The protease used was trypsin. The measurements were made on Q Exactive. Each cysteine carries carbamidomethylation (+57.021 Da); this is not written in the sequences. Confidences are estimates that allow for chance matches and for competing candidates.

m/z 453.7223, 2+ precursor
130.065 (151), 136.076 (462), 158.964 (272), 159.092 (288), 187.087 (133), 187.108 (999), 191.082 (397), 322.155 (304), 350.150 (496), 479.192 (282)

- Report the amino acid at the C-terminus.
  A = alanine.

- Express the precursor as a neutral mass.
  Subtract 1.00728 from the m/z and multiply the result by 2: 905.430 Da.

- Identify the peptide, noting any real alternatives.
  YWEIQPA, probability 0.90

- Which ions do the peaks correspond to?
  136.076 → immonium Y
159.092 → immonium W
187.108 → y2
322.155 → a2
350.150 → b2
479.192 → b3

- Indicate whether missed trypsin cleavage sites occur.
  Missed cleavages: none.

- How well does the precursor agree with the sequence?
  theoretical_mz=453.7214; error=+1.9 ppm.

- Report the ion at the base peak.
  That's y2 at m/z 187.108, in other words the last 2 residues (PA), charge 1+.